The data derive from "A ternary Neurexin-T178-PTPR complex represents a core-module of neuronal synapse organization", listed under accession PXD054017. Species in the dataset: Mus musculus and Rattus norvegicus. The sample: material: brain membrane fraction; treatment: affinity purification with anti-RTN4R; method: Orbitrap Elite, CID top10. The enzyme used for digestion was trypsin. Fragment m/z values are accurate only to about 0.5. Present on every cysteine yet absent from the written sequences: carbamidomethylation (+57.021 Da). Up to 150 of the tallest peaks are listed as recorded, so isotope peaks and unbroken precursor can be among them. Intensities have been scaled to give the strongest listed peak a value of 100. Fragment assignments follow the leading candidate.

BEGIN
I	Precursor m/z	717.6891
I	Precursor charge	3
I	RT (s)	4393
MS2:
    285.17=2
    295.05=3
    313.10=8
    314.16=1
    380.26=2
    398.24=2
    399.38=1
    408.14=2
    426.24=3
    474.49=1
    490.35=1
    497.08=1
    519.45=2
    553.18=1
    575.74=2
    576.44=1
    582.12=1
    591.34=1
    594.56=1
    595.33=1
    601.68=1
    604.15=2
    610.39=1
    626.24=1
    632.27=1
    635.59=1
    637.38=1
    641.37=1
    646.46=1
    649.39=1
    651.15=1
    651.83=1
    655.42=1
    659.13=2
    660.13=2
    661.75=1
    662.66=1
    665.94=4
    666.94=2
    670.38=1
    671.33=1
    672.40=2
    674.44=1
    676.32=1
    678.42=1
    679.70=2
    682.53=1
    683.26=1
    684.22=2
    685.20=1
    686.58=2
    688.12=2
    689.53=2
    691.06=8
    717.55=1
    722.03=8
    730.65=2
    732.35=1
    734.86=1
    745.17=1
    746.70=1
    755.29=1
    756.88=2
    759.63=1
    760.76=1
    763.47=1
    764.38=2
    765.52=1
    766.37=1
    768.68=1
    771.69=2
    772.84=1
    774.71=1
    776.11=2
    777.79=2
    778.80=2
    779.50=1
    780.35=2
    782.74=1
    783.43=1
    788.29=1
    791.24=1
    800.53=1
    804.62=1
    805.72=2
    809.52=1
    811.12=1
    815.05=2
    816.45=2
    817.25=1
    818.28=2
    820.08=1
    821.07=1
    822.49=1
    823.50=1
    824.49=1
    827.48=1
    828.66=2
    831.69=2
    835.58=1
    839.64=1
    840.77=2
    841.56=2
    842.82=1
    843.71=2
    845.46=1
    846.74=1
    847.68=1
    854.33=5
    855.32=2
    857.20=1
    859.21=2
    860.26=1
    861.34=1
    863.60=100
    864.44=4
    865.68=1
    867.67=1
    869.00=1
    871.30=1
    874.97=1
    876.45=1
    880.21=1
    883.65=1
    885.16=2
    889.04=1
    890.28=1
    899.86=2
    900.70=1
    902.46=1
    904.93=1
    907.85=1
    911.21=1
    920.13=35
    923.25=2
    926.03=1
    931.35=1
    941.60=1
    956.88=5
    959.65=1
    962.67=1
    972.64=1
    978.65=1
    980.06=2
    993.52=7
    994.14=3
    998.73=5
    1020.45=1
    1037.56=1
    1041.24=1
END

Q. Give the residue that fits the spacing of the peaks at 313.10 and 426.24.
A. The difference is 113.14, which corresponds to leucine or isoleucine (L/I), residue mass 113.08.

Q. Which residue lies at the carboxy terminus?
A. That is arginine (R).

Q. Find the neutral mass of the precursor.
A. The m/z less the proton mass (1.00728), all multiplied by 3, is 2150.045 Da.

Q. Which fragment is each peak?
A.
722.03 → y11^2
815.05 → y13^2 +AD
863.60 → y14^2 +P
920.13 → y15^2 +I
993.52 → y16^2 +F
313.10 → b2 +[Formyl]-HF
426.24 → b3 +I
295.05 → b2-18
691.06 → b6-18
980.06 → b16-18^2

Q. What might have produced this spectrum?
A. [Formyl]-HFIPADYLESTEEFIRR 85%; or something else 15%

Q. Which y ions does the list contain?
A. y11, y13, y14, y15 and y16.

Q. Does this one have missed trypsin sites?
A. The sequence shows 1: after R16.

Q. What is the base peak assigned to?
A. Identity of m/z 863.60: y14^2 - the last 14 residues (PADYLESTEEFIRR), charge 2+.

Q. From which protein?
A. Sorbin and SH3 domain-containing protein 1 (Sorbs1, Q62417, Mus musculus), residues 972 to 988 (other genes whose proteins hold it: 2).